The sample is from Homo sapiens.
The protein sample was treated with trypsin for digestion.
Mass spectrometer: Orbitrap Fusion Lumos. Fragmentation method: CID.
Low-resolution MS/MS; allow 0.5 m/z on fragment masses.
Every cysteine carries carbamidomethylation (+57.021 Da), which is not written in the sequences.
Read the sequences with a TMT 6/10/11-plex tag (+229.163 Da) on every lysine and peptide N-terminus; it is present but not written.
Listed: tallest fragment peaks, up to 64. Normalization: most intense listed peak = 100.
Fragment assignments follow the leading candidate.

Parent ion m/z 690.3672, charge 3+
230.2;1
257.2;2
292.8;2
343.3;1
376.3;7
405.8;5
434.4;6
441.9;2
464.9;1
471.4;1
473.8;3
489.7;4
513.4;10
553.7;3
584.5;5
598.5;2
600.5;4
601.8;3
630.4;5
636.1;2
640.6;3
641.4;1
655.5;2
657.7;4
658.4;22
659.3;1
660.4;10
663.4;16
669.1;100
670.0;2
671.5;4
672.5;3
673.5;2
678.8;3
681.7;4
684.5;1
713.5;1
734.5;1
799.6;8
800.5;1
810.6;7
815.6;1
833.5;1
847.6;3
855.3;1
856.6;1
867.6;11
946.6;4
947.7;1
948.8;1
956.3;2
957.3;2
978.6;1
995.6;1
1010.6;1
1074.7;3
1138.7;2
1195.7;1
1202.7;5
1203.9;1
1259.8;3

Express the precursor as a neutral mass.
Take the m/z, subtract 1.00728, multiply what remains by 3, and you get 2068.080 Da.

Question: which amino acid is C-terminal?
K, lysine.

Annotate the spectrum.
292.8 [y3^2], 376.3 [y1], 405.8 [y5^2], 434.4 [y6^2], 513.4 [y2], 584.5 [y3], 600.5 [b3], 630.4 [b9^2], 671.5 [b4], 799.6 [b5], 800.5 [b5 isotope], 810.6 [y5], 847.6 [b13^2], 867.6 [y6], 946.6 [b6], 947.7 [b6 isotope], 1074.7 [b7], 1202.7 [b8], 1203.9 [b8 isotope], 1259.8 [b9]

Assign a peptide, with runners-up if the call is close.
LQEAQM[Oxidation]QQGPEAHK
Est. probability: 99%
Not ruled out: none

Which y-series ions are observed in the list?
y1, y2, y3, y5 and y6.